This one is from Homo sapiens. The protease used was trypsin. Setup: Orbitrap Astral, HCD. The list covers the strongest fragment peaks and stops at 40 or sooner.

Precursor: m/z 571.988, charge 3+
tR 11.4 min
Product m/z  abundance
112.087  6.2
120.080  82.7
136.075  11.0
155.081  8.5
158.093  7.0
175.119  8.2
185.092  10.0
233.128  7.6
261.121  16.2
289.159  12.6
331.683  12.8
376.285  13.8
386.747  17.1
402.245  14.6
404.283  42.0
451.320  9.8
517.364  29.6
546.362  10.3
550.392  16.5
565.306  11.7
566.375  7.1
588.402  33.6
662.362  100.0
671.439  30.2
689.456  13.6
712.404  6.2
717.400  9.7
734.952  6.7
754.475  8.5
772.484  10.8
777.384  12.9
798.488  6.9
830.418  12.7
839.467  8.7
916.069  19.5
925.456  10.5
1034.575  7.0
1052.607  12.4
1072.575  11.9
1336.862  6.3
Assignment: (tmtpro)-VLATTFDPYLGGR
Match confidence: confident, 99%
Lower-ranked matches: -
PTMs: a TMTpro tag on the N-terminus | Formula: C73[13C]7H125N17[15N]2O22 | Matched intensity: 73% | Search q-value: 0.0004 | Protein: Heat shock 70 kDa protein 4L (HSPA4L, O95757) | Position in protein: 222-234 | Organism: Homo sapiens | Neutral mass: 1712.942 Da
Peak labels: 112.087 -> R-NH3 immonium, 120.080 -> F immonium, 136.075 -> Y immonium, 158.093 -> y1-NH3, 175.119 -> y1, 233.128 -> internal PY-CO, 261.121 -> internal PY, 289.159 -> y3, 331.683 -> y6++, 376.285 -> a1, 402.245 -> y4, 404.283 -> b1, 517.364 -> b2, 565.306 -> y5, 588.402 -> b3, 662.362 -> y6, 671.439 -> b4-H2O, 689.456 -> b4, 772.484 -> b5-H2O, 777.384 -> y7, 1034.575 -> b7-H2O, 1052.607 -> b7